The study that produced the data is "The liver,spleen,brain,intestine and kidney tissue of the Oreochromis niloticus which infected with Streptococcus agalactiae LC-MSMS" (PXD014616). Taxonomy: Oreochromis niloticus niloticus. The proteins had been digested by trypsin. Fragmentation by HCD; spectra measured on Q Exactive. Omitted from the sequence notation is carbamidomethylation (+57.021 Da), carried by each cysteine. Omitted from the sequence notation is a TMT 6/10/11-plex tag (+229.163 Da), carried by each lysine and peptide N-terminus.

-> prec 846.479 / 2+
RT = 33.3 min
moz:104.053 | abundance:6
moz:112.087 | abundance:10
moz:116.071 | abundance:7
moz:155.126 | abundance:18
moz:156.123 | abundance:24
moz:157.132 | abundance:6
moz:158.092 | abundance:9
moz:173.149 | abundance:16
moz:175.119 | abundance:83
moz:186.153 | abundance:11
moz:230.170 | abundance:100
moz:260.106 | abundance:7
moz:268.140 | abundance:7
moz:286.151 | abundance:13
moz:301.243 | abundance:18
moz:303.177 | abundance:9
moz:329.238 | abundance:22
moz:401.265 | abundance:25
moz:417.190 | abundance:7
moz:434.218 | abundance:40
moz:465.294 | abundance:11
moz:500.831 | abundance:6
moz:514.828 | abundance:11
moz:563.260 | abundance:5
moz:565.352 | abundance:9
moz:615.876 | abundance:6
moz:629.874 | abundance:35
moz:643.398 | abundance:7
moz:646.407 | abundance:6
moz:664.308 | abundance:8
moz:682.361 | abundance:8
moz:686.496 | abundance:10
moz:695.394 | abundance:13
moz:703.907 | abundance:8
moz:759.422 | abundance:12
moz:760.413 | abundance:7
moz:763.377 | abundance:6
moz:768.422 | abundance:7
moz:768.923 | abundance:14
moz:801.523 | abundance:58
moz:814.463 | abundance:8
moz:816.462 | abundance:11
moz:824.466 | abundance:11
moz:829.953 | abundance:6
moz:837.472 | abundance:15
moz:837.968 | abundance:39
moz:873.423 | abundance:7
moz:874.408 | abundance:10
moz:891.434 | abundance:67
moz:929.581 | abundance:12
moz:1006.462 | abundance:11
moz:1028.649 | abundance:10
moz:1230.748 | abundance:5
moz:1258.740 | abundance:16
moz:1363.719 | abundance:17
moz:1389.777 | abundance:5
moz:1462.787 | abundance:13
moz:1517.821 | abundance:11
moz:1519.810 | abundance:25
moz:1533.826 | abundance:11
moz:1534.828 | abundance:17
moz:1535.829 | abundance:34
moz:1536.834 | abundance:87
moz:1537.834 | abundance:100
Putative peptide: VKDQVTEMQR
Reliability: more likely than not
Alternatives: none in contention
Identified fragments: 104.053 imm. M | 112.087 imm. R-NH3 | 158.092 y1-NH3 | 175.119 y1 | 230.170 whole tag | 260.106 int MQ | 286.151 y2-NH3 | 301.243 a1 | 303.177 y2 | 329.238 b1 | 417.190 y3-NH3 | 434.218 y3 | 514.828 b5²⁺ | 563.260 y4 | 565.352 b6²⁺ | 629.874 b7²⁺ | 664.308 y5 | 682.361 y9²⁺ | 686.496 b2 | 695.394 b8²⁺ | 759.422 b9²⁺ | 763.377 y6 | 801.523 b3 | 837.472 p-H2O²⁺ | 837.968 p-NH3²⁺ | 873.423 y7-H2O | 874.408 y7-NH3 | 891.434 y7 | 929.581 b4 | 1006.462 y8 | 1028.649 b5 | 1230.748 a7 | 1258.740 b7 | 1363.719 y9 | 1389.777 b8